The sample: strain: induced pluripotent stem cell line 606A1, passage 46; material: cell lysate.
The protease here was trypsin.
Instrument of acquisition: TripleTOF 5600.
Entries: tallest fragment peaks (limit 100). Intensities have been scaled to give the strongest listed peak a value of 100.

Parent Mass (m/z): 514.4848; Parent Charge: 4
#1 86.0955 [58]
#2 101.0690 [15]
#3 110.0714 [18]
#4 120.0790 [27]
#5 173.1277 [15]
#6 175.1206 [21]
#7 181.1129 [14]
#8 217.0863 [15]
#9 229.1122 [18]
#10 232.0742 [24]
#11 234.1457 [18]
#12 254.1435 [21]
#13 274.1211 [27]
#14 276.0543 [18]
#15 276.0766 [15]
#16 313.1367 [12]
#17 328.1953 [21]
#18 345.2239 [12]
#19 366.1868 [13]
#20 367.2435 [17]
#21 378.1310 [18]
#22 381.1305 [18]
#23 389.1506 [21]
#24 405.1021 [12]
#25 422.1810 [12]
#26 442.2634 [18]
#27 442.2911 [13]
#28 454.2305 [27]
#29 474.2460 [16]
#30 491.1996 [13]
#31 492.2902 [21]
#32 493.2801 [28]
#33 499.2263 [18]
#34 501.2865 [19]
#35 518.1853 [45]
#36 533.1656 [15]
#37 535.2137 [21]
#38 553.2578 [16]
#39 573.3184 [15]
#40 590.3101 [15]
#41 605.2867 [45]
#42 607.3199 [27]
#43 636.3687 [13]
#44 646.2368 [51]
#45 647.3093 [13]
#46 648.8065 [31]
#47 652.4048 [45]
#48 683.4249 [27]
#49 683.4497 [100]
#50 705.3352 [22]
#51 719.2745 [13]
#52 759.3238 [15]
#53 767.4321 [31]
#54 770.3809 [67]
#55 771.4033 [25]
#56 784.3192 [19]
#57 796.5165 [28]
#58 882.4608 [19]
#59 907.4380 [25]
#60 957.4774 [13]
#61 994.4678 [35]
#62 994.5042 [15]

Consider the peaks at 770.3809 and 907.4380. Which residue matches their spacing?
The match is histidine (H): gap 137.0571, residue mass 137.0589.

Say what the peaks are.
175.1206: y1, 345.2239: y3, 492.2902: y4, 607.3199: y5, 770.3809: y6, 907.4380: y7, 454.2305: y7^2, 994.4678: y8, 605.2867: y10^2, 648.8065: y11^2, 705.3352: y12^2, 274.1211: b2, 389.1506: b3, 518.1853: b4, 759.3238: b6, 328.1953: y3-17, 553.2578: y9-17^2, 533.1656: int C[+57.0215]DEQ, 86.0955: imm(L/I), 101.0690: imm(Q), 110.0714: imm(H), 120.0790: imm(F)

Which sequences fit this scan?
LC[+57.0215]DEQLSSQSHYDFGLR
Confidence: 99%